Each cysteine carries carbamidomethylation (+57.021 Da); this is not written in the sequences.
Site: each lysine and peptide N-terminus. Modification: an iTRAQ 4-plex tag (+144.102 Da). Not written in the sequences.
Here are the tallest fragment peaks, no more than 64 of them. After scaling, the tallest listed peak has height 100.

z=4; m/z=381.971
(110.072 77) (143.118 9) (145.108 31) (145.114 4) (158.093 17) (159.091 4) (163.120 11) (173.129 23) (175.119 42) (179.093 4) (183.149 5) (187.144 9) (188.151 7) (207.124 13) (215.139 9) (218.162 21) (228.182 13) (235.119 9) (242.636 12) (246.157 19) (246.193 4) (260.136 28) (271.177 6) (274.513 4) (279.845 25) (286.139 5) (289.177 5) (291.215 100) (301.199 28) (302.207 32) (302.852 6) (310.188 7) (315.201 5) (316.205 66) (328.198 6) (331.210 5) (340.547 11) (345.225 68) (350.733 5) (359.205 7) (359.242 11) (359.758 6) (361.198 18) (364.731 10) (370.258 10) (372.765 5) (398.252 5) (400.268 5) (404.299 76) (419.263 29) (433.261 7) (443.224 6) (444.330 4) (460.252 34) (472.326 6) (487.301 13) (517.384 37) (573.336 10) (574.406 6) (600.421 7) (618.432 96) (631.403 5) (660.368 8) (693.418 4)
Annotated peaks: 175.119 -> y1+ | 345.225 -> y3+ | 460.252 -> y4+ | 573.336 -> y5+ | 660.368 -> y6+ | 260.136 -> b1+ | 359.205 -> b2+ | 631.403 -> b3+ | 316.205 -> b3++ | 364.731 -> b4++ | 433.261 -> b5++ | 289.177 -> b5+++ | 158.093 -> y1-NH3+ | 271.177 -> y2-NH3+ | 328.198 -> y3-NH3+ | 443.224 -> y4-NH3+ | 331.210 -> a2+ | 286.139 -> internal LDG | 110.072 -> H immonium | 145.108 -> cleaved tag
Leading candidate: DVKPHSLDGLR
Match confidence: 90%
Formula: C61[13C]6H113N19[15N]2O19
Calculated monoisotopic mass: 1523.8664 Da
Intensity explained: 38%
Backbone bonds with an ion: 9 of 10
Species: Mus musculus
Residues the ladder does not order: G9-L10

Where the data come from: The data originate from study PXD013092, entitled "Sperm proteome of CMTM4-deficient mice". The origin of the sample is Mus musculus. Conditions of this sample: material: sperm; itraq mix: Cmtm4 knockout and wild type. The peptides result from digestion with trypsin. Acquisition instrument: Q Exactive.